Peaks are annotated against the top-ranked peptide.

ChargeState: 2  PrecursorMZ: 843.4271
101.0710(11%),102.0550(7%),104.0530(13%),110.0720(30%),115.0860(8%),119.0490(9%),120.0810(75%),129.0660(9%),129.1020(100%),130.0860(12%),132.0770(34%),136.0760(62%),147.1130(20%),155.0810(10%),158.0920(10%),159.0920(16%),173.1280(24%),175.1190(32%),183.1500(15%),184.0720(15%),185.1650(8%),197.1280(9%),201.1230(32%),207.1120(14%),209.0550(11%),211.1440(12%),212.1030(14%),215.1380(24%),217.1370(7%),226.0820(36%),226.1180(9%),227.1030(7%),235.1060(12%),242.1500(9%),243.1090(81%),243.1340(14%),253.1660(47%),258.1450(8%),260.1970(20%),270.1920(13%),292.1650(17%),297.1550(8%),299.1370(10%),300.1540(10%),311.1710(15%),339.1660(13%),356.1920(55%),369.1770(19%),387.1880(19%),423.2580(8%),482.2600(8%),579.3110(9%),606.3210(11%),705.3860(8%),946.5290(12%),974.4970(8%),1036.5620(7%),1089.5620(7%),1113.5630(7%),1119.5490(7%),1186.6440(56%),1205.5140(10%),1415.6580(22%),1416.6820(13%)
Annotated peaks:
260.1970 → y2 +KI
423.2580 → y3 +Y
1036.5620 → y9
243.1090 → b2 +NQ
356.1920 → b3 +L
226.0820 → b2-NH3
339.1660 → b3-NH3
101.0710 → Imm-Q
104.0530 → Imm-M
136.0760 → Imm-Y
Proposed peptide: NQLMYTDGQLVYKI
Match probability: 0.90
Close rivals: none
Modified residues: none
Calculated mass: 1684.8494 Da
Error: -5.8 ppm
Intensity explained: 24%
Bonds covered: 5 of 13
Organism: Neurospora crassa
Order not shown by the fragments: N1-Q2, M4-Y5, T6-V11, K13-I14

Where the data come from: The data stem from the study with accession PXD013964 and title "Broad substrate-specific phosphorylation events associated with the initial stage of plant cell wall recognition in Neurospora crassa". The sample was prepared from Neurospora crassa. Conditions of this sample: strain: FGSC 2489; genotype: wild type; medium: Vogel's salts, pre-grown on 2% sucrose; treatment: glucomannodextrins; dose: 2 mM; time: 2 minute. The proteins were cleaved with trypsin. The experiment used Q Exactive as its mass spectrometer.